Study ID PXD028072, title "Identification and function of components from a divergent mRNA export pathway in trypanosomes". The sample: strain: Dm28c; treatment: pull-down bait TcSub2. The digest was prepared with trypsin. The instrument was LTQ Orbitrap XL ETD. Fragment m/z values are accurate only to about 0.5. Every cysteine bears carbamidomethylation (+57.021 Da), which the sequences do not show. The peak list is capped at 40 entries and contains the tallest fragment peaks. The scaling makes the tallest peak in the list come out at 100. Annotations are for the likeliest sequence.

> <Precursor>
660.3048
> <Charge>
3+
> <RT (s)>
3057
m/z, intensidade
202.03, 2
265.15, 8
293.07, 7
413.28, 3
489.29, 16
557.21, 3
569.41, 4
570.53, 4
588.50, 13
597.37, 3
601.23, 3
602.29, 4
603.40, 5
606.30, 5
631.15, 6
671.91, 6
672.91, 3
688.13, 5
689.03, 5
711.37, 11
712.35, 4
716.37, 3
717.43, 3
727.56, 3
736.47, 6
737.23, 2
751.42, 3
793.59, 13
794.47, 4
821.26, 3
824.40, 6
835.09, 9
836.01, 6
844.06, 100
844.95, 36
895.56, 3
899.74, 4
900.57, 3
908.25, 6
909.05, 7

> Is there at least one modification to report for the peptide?
None to report.

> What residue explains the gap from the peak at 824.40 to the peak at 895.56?
A gap of 71.16 fits alanine (A), residue mass 71.04.

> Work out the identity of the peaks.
{"265.15": "a2", "293.07": "b2", "413.28": "y3", "671.91": "y12^2", "711.37": "y6", "712.35": "y6+i", "736.47": "y13^2", "793.59": "y14^2", "821.26": "b7-H2O", "824.40": "y7", "835.09": "y15-H2O^2", "844.06": "y15^2", "895.56": "y8"}

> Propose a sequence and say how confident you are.
YETNEMAMNAINALHEK - 99%

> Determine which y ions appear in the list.
y3, y6, y7, y8, y12, y13, y14 and y15.